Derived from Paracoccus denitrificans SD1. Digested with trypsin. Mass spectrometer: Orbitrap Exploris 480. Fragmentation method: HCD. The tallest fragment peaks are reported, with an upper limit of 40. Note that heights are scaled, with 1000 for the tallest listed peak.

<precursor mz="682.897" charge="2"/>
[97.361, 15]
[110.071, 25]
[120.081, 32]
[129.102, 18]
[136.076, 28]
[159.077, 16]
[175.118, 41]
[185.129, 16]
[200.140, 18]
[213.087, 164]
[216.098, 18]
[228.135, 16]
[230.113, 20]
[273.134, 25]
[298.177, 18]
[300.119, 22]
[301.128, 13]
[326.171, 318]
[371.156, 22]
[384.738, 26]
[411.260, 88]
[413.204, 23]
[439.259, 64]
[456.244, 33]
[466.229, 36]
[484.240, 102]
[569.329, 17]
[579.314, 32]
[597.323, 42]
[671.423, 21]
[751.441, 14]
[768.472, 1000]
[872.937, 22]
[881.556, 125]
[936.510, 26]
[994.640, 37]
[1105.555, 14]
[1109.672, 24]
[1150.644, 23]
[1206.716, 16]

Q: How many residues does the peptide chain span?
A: Residue count: 14.

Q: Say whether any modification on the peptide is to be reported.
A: None to report.

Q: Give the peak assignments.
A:
175.118,y1 +R
671.423,y7
768.472,y8 +P
384.738,y8++
881.556,y9 +I
994.640,y10 +L
1109.672,y11 +D
1206.716,y12 +P
159.077,b2 +AS
371.156,b4 +PD
484.240,b5 +L
597.323,b6 +I
751.441,y8-NH3
466.229,b5-H2O
579.314,b6-H2O
228.135,a3
456.244,a5
569.329,a6
185.129,int. LA
213.087,int. PD
300.119,int. SPD
326.171,int. PDL
413.204,int. SPDL

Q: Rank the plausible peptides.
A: ASPDLIPAAVLAAR (secure, 99%)

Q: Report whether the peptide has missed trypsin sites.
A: No, none.

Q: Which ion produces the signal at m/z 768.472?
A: m/z 768.472 is identified as y8, representing the last 8 residues (PAAVLAAR), charge 1+.

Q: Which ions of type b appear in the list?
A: b2, b4, b5 and b6.